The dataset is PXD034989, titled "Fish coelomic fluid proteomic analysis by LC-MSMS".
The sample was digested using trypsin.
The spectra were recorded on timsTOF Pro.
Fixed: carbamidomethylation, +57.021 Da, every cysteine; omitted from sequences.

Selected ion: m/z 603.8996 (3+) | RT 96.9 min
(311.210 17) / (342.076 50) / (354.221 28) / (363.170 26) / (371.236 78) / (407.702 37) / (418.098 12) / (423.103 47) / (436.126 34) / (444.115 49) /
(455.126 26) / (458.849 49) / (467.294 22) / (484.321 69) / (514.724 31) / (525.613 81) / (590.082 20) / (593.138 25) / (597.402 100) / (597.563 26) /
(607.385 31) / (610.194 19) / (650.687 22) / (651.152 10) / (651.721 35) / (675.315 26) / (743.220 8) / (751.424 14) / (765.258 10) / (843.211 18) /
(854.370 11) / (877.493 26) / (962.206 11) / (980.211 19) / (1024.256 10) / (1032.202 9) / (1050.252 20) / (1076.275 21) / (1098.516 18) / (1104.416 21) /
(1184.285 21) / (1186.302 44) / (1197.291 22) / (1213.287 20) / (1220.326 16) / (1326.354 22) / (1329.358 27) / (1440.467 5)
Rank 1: (+42.01)-MCCCCDHM(+15.99)LIVPR - 0.70 or (+42.01)-M(+15.99)CCCCDHMLIVPR - 0.15
The peaks do not settle the modification site.
Protein: Monoacylglycerol lipase ABHD2 (A0A8C7S0Z8)
Protein positions: 1-13
Fragment matches (best match):
mz,ion
371.236,y3
467.294,y4-NH3
484.321,y4
597.402,y5
1213.287,b8